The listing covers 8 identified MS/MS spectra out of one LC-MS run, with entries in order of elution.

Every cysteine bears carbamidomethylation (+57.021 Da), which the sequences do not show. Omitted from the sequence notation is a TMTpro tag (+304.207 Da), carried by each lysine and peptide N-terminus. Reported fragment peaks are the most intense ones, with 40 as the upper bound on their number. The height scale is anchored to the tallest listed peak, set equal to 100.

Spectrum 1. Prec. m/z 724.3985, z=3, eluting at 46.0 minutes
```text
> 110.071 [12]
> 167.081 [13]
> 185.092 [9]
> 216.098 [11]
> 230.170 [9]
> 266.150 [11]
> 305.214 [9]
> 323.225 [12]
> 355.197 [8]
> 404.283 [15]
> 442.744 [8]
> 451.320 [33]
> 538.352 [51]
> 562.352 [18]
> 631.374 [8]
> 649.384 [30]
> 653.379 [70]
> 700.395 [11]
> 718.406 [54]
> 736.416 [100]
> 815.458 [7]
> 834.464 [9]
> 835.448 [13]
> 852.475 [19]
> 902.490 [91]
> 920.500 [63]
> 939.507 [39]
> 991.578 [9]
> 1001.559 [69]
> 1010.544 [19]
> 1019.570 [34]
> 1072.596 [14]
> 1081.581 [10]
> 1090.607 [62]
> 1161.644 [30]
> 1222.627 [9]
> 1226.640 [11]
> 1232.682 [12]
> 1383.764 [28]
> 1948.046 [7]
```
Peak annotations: y1+ +K at 451.32; y2+ +S at 538.35; y3+ +D at 653.38; y5+ +QA at 852.48; y6+ +S at 939.51; y7+ +A at 1010.54; y8+ +A at 1081.58; b1+ +V at 404.28; b3+ +SA at 562.35; b4+ +S at 649.38; b5+ +S at 736.42; b7+ +PS at 920.50; b8+ +V at 1019.57; b9+ +A at 1090.61; b10+ +A at 1161.64; b11+ +A at 1232.68; y5-H2O+ at 834.46; y5-NH3+ at 835.45; b4-H2O+ at 631.37; b6-H2O+ at 815.46; b7-H2O+ at 902.49; b8-H2O+ at 1001.56; b9-H2O+ at 1072.60; a8+ at 991.58; internal SP-H2O at 167.08; internal SP at 185.09; internal SQ at 216.10; internal PSVA at 355.20; whole tag at 305.21
Top hit: VSASSPSVAAASQADSK
Reliability: 99%
Lower-ranked matches: nothing close

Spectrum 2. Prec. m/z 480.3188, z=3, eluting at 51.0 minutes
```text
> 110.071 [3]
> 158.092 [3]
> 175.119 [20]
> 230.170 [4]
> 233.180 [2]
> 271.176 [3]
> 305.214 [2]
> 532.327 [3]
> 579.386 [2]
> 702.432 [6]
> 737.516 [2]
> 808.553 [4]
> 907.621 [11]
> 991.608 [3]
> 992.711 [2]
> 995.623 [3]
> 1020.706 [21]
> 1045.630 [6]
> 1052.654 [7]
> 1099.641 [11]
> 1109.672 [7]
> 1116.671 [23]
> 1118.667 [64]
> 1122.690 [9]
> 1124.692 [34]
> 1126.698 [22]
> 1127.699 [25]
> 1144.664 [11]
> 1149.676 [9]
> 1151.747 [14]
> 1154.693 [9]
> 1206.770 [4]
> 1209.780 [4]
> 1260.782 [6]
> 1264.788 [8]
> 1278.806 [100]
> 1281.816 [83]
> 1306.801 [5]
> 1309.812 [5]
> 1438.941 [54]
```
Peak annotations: y1+ +R at 175.12; y4+ +LMI at 532.33; y6+ +AV at 702.43; b1+ +K at 737.52; b2+ +A at 808.55; b3+ +V at 907.62; b4+ +L at 1020.71; b5+ +M at 1151.75; y1-NH3+ at 158.09; y2-NH3+ at 271.18; a4+ at 992.71; p+ at 1438.94; whole tag at 305.21
Top hit: KAVLMIR
Reliability: 90%
Lower-ranked matches: nothing close

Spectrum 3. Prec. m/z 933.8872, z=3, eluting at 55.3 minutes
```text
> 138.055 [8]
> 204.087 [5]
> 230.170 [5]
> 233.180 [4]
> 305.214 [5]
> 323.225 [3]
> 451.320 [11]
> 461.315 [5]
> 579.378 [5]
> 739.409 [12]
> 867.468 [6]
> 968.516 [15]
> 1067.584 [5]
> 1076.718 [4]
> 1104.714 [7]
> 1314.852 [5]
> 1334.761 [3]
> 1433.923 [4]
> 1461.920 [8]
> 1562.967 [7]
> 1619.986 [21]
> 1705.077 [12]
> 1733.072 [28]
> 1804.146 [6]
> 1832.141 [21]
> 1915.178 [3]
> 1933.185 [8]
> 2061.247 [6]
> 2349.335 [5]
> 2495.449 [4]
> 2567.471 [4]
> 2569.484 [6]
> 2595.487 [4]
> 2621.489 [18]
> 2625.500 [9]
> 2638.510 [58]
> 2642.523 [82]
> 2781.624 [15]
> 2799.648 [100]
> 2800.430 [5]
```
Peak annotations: y1+ +K at 451.32; y2+ +Q at 579.38; y3+ +C at 739.41; y4+ +Q at 867.47; y5+ +T at 968.52; y6+ +V at 1067.58; b1+ +R at 461.32; b4+ +PNK at 1104.71; b6+ +PL at 1314.85; b7+ +F at 1461.92; b8+ +T at 1562.97; b9+ +G at 1619.99; b10+ +L at 1733.07; b11+ +V at 1832.14; b12+ +T at 1933.19; b13+ +Q at 2061.25; b15+ +CQ at 2349.34; b12-H2O+ at 1915.18; a4+ at 1076.72; a7+ at 1433.92; a10+ at 1705.08; a11+ at 1804.15; p+ at 2799.65; whole tag at 305.21
Top hit: RPNKPLFTGLVTQCQK
Reliability: 99%
Lower-ranked matches: nothing close

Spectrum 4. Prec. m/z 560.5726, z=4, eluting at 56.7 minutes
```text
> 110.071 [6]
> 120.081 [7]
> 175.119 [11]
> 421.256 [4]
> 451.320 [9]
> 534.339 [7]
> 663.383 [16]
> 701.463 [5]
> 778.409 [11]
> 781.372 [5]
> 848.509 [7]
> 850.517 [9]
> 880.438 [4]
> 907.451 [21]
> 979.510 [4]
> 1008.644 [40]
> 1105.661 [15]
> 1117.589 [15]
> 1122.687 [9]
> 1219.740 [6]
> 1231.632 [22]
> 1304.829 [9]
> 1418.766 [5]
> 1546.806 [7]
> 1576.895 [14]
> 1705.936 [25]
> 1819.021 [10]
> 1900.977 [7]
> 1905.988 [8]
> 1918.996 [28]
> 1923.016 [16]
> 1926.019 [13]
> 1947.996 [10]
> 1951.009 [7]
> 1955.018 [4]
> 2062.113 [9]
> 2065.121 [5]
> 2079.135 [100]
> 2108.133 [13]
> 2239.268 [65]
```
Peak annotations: y1+ +R at 175.12; y3+ +VF at 421.26; y4+ +L at 534.34; y5+ +E at 663.38; y6+ +D at 778.41; y7+ +E at 907.45; y9+ +PI at 1117.59; y10+ +N at 1231.63; b3+ +RKD at 1008.64; b4+ +N at 1122.69; b5+ +P at 1219.74; b8+ +IED at 1576.90; b9+ +E at 1705.94; b10+ +L at 1819.02; b4-NH3+ at 1105.66; p+ at 2239.27; imm. F at 120.08
Top hit: RKDNPIEDELVFR
Reliability: 99%
Lower-ranked matches: nothing close

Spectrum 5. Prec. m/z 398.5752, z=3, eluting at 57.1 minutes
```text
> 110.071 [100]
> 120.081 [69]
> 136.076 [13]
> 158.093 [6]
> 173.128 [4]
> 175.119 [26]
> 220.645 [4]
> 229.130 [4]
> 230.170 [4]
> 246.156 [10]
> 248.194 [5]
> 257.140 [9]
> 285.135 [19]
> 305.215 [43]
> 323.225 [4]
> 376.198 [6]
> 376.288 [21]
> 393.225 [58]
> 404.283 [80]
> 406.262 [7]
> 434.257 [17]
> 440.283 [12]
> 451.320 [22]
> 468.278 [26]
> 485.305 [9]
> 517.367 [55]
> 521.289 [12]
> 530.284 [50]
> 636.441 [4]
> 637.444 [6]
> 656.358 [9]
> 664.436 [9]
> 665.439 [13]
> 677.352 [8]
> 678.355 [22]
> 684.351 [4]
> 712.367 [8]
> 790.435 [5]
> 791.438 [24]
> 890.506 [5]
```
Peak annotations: y1+ +R at 175.12; y2+ +A at 246.16; y3+ +F at 393.23; y4+ +H at 530.28; y5+ +F at 677.35; y6+ +L at 790.44; b1+ +V at 404.28; b2+ +L at 517.37; b3+ +F at 664.44; y1-NH3+ at 158.09; y2-NH3+ at 229.13; y3-NH3+ at 376.20; a1+ at 376.29; a3+ at 636.44; internal FH-CO at 257.14; internal FH at 285.14; imm. H at 110.07; imm. F at 120.08; whole tag at 305.22
Top hit: VLFHFAR
Reliability: 99%
Lower-ranked matches: nothing close

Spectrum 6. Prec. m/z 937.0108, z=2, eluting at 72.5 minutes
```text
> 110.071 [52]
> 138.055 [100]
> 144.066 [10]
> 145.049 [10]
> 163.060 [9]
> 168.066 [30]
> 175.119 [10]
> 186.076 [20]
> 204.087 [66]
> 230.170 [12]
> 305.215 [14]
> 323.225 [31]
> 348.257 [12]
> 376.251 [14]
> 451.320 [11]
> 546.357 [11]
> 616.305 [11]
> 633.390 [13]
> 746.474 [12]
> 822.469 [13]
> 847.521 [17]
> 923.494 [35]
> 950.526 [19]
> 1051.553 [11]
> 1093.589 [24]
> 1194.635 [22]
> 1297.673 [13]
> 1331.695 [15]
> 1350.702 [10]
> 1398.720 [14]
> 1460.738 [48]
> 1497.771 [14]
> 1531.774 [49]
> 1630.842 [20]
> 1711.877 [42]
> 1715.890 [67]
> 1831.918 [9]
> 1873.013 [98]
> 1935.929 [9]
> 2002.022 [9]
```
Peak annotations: y1+ +R at 175.12; y6+ at 616.31; y9+ +PPL at 923.49; y10+ +Q at 1051.55; y13+ +GLE at 1350.70; y14+ +F at 1497.77; b1+ +A at 376.25; b5+ at 822.47; b6+ +Q at 950.53; a1+ at 348.26; p+ at 1873.01; whole tag at 305.22
Top hit: AFGLEQPPLPEASGR
Reliability: 90%
Lower-ranked matches: nothing close

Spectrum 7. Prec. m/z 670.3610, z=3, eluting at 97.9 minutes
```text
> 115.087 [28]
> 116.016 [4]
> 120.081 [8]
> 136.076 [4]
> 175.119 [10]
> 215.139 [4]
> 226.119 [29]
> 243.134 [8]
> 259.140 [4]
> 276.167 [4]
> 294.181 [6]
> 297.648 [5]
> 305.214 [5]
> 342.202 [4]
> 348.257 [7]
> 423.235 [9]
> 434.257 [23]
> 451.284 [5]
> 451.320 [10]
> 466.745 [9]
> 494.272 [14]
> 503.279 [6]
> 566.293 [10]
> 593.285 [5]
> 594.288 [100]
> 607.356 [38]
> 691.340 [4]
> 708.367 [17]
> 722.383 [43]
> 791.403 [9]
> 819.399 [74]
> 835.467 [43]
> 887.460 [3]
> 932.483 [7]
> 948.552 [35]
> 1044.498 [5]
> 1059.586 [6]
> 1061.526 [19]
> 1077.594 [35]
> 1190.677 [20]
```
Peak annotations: y1+ +R at 175.12; y2+ +T at 276.17; y3+ +F at 423.24; y4+ +A at 494.27; y5+ +L at 607.36; y6+ +D at 722.38; y7+ +L at 835.47; y8+ +L at 948.55; y9+ +E at 1077.59; y10+ +L at 1190.68; b1+ +E at 434.26; b2+ +C at 594.29; b3+ +P at 691.34; b4+ +Q at 819.40; b5+ +L at 932.48; b6+ +E at 1061.53; y2-NH3+ at 259.14; y9-H2O+ at 1059.59; b6-NH3+ at 1044.50; a2+ at 566.29; a4+ at 791.40; internal LE-CO at 215.14; internal PQ at 226.12; internal LE at 243.13; internal LLD at 342.20; imm. F at 120.08; whole tag at 305.21
Top hit: ECPQLELLDLAFTR
Reliability: 99%
Lower-ranked matches: nothing close

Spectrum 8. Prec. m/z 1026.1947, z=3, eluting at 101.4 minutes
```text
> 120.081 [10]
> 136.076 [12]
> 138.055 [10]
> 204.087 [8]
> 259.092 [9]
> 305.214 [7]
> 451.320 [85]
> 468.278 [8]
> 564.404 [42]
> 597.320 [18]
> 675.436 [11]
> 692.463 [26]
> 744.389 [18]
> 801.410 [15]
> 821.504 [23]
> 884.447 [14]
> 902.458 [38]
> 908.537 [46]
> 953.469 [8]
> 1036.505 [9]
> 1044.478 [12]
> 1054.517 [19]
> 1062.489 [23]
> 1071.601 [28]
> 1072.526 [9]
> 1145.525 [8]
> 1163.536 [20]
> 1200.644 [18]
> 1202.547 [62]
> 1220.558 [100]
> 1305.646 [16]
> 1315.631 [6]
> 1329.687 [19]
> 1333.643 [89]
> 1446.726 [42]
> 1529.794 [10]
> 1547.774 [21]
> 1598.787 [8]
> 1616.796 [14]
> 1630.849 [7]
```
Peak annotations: y1+ +K at 451.32; y2+ +L at 564.40; y3+ +Q at 692.46; y4+ +E at 821.50; y5+ +S at 908.54; y6+ +Y at 1071.60; y7+ +E at 1200.64; y8+ +E at 1329.69; y10+ +SL at 1529.79; y11+ +T at 1630.85; b1+ +Y at 468.28; b2+ +E at 597.32; b3+ +F at 744.39; b4+ +G at 801.41; b5+ +T at 902.46; b6+ +C at 1062.49; b7+ +T at 1163.54; b8+ +G at 1220.56; b9+ +I at 1333.64; b10+ +L at 1446.73; b11+ +T at 1547.77; y3-NH3+ at 675.44; b5-H2O+ at 884.45; b6-H2O+ at 1044.48; b7-H2O+ at 1145.53; b8-H2O+ at 1202.55; b9-H2O+ at 1315.63; b12-H2O+ at 1616.80; a9+ at 1305.65; internal EE at 259.09; imm. F at 120.08; imm. Y at 136.08; whole tag at 305.21
Top hit: YEFGTCTGILTSLEEYSEQLK
Reliability: 99%
Lower-ranked matches: nothing close

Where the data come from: Sample from Rattus norvegicus. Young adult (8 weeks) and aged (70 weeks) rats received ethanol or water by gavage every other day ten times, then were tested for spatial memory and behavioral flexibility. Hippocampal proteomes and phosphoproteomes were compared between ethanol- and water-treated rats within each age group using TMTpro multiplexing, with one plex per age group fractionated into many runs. Sample conditions: material: hippocampus; time: aged (70 weeks old at start); tmt mix: ethanol gavage and water gavage rats; fraction: 1. The protease used was trypsin. The spectra were recorded on Q Exactive HF.